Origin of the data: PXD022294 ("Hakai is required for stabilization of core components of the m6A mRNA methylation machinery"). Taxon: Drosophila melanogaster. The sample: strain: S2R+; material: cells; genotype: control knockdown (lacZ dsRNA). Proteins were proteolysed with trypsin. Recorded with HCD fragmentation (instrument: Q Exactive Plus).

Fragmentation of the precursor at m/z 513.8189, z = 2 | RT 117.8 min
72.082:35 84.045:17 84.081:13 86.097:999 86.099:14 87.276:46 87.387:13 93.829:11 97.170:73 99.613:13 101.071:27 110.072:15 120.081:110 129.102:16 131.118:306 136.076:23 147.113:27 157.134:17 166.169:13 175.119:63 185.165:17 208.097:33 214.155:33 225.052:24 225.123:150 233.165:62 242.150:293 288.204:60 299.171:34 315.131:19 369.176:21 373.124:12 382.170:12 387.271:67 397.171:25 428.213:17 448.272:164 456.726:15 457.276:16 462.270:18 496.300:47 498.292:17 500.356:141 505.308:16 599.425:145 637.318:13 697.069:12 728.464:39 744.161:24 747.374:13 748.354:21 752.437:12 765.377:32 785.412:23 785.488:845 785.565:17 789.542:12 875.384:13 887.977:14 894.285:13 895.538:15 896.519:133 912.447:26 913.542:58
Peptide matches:
1. LQGEVLVLR	high, 99%
Formula: C46H83N13O13
Calculated monoisotopic mass: 1025.6233 Da
Bond coverage: 8 of 8
Order not fixed by the main ion series: none
Peak labels:
72.082 35 imm(V)
84.045 17 imm(E-H2O)
84.081 13 unknown
86.097 999 imm(L/I)
86.099 14 unknown
87.276 46 unknown
87.387 13 unknown
93.829 11 unknown
97.170 73 unknown
99.613 13 unknown
101.071 27 imm(Q)
110.072 15 unknown
120.081 110 unknown
129.102 16 unknown
131.118 306 unknown
136.076 23 unknown
147.113 27 unknown
157.134 17 unknown
166.169 13 unknown
175.119 63 y1
185.165 17 unknown
208.097 33 unknown
214.155 33 a2
225.052 24 unknown
225.123 150 b2-NH3
233.165 62 unknown
242.150 293 b2
288.204 60 y2
299.171 34 b3
315.131 19 int(QGE)
369.176 21 unknown
373.124 12 unknown
382.170 12 unknown
387.271 67 y3
397.171 25 unknown
428.213 17 b4
448.272 164 y8-H2O^2
456.726 15 unknown
457.276 16 y8^2
462.270 18 unknown
496.300 47 unknown
498.292 17 unknown
500.356 141 y4
505.308 16 p-NH3^2
599.425 145 y5
637.318 13 unknown
697.069 12 unknown
728.464 39 y6
744.161 24 unknown
747.374 13 unknown
748.354 21 unknown
752.437 12 unknown
765.377 32 unknown
785.412 23 unknown
785.488 845 y7
785.565 17 unknown
789.542 12 unknown
875.384 13 unknown
887.977 14 unknown
894.285 13 unknown
895.538 15 y8-H2O
896.519 133 y8-NH3
912.447 26 unknown
913.542 58 y8